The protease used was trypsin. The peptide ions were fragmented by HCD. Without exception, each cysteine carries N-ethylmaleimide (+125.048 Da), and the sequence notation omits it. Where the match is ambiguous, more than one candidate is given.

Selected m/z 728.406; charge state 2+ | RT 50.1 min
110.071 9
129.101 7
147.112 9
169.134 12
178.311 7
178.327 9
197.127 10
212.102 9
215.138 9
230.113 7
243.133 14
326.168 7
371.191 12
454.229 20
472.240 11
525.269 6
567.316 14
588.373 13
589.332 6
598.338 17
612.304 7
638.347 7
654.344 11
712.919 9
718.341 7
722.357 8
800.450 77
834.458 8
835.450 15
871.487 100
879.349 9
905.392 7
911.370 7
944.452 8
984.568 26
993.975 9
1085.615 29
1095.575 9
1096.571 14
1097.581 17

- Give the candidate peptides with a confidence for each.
  LEQTIAPDTQVIK (very high, 99%)

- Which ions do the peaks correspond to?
  129.10 is y1-H2O; 147.11 is y1; 212.10 is QT-H2O internal; 215.14 is a2; 230.11 is QT internal; 243.13 is b2; 371.19 is b3; 454.23 is b4-H2O; 472.24 is b4; 567.32 is b5-H2O; 588.37 is y5; 598.34 is y11-H2O²⁺; 638.35 is b6-H2O; 654.34 is PDTQVI internal; 800.45 is y7; 871.49 is y8; 984.57 is y9; 1085.62 is y10